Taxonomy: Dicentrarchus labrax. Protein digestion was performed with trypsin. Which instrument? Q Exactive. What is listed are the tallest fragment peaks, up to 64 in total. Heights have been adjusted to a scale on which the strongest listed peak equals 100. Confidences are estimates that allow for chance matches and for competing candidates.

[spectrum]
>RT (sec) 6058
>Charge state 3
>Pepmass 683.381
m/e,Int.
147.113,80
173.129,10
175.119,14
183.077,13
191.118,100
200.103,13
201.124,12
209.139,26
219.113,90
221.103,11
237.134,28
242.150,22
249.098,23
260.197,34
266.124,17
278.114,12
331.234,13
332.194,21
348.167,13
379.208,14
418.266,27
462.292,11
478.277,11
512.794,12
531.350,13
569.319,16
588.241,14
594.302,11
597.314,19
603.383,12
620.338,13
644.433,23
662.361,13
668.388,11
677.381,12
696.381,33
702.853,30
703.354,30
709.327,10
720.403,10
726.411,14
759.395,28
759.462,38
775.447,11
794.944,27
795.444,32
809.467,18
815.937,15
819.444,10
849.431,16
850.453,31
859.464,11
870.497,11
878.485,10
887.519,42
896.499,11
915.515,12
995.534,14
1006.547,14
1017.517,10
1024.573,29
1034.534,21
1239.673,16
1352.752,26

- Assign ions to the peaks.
  147.113 (y1) | 191.118 (a2) | 201.124 (y4-NH3++) | 209.139 (internal HV-CO) | 219.113 (b2) | 237.134 (internal HV) | 242.150 (internal LQ) | 260.197 (y2) | 266.124 (internal QH) | 331.234 (y3) | 332.194 (b3) | 379.208 (internal LQH) | 418.266 (y4) | 478.277 (internal LQHV) | 512.794 (y9++) | 531.350 (y5) | 569.319 (a5) | 597.314 (b5) | 620.338 (y11++) | 644.433 (y6) | 668.388 (a6) | 677.381 (parent-H2O+++) | 696.381 (b6) | 702.853 (b12++) | 703.354 (b12++ M+1) | 726.411 (y13++) | 759.395 (b13++) | 759.462 (y7) | 794.944 (y14++) | 795.444 (y14++ M+1) | 809.467 (b7) | 815.937 (b14++) | 850.453 (b15-H2O++) | 870.497 (y8-NH3) | 878.485 (b8-H2O) | 887.519 (y8) | 896.499 (b8) | 915.515 (y16++) | 1006.547 (b9-H2O) | 1024.573 (parent++) | 1239.673 (y11) | 1352.752 (y12)

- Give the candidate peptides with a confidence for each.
  AFLQHVLSQHQDLLSAIK
Confidence: almost certain, 99%
Next best: none

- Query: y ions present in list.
  y1, y2, y3, y4, y5, y6, y7, y8, y9, y11, y12, y13, y14 and y16.

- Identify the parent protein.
  ATP synthase subunit alpha (LOC127376068, A0A8C4HGE2), residues 533 to 550.